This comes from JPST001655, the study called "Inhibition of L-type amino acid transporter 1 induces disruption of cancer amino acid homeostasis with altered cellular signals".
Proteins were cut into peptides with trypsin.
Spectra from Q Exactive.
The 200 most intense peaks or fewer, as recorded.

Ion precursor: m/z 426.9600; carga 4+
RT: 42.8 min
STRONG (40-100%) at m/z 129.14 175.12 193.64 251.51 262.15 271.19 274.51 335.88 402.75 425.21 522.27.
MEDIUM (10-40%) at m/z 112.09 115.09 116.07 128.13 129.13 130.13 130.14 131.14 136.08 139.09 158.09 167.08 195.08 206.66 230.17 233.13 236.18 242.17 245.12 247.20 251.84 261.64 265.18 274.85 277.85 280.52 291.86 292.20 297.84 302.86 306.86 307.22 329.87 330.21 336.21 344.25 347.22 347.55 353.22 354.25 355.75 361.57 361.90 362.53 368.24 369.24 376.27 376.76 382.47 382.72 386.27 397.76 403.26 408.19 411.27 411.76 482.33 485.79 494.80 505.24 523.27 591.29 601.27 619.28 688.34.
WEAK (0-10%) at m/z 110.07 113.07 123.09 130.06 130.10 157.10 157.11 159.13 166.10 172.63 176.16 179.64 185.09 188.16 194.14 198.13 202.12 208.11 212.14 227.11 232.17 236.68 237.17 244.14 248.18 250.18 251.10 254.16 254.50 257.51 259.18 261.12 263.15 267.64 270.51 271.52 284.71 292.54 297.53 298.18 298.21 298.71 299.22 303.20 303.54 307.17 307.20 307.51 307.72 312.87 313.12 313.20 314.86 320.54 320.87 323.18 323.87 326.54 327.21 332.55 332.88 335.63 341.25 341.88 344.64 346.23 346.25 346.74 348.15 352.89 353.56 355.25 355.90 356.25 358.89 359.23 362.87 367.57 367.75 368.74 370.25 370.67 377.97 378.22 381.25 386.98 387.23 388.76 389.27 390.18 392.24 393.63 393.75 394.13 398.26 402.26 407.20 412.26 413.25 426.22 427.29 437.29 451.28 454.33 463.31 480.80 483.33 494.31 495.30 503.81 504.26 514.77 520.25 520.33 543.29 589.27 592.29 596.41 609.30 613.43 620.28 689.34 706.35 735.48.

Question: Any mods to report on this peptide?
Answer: Yes. On the peptide: a TMT 6/10/11-plex tag on the N-terminus, phosphorylation on S5 and phosphorylation on S7.

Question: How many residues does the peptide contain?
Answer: A total of 11 residues.

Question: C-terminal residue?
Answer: Arginine, i.e. R.

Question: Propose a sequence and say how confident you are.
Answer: (+229.16)-RLPRS(+79.97)PS(+79.97)PYSR, probability 0.99

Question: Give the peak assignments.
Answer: 522.27 -> y4, 425.21 -> y3, 175.12 -> y1, 193.64 -> b1^2, 251.51 -> b4^3, 129.14 -> tag reporter, 262.15 -> y2, 130.13 -> tag reporter, 130.14 -> tag reporter, 128.13 -> tag reporter, 411.27 -> b5-H3PO4^2, 131.14 -> tag reporter, 482.33 -> b2-NH3, 129.13 -> tag reporter, 112.09 -> imm. R-NH3, 368.24 -> b4-NH3^2, 245.12 -> y2-NH3, 230.17 -> tag ion, 158.09 -> y1-NH3, 523.27 -> y4 iso1, 136.08 -> imm. Y, 688.34 -> y6-H3PO4, 251.84 -> b4^3 iso1, 376.76 -> b4^2, 408.19 -> y3-NH3, 386.27 -> b1, 505.24 -> y4-NH3, 591.29 -> y5-H3PO4, 261.64 -> y4^2, 250.18 -> b2^2, 426.22 -> y3 iso1, 298.71 -> b3^2, 504.26 -> y4-H2O, 368.74 -> b4-NH3^2 iso1, 307.17 -> b5^3, 689.34 -> y6-H3PO4 iso1, 596.41 -> b3, 244.14 -> y2-H2O, 194.14 -> b1^2 iso1, 307.51 -> b5^3 iso1, 263.15 -> y2 iso1, 407.20 -> y3-H2O, 592.29 -> y5-H3PO4 iso1, 483.33 -> b2-NH3 iso1, 735.48 -> b4-NH3, 543.29 -> b7-H3PO4^2, 157.11 -> y1-H2O, 367.75 -> b4-H2O^2, 348.15 -> int PYS

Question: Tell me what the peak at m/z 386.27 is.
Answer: Peak at m/z 386.27, assigned b1: the first residue (R), charge 1+.

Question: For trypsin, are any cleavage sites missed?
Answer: Yes, 2: after R1 and R4.

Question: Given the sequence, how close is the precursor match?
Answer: The calculated m/z equals 426.9601; accordingly, the error equals -0.2 ppm.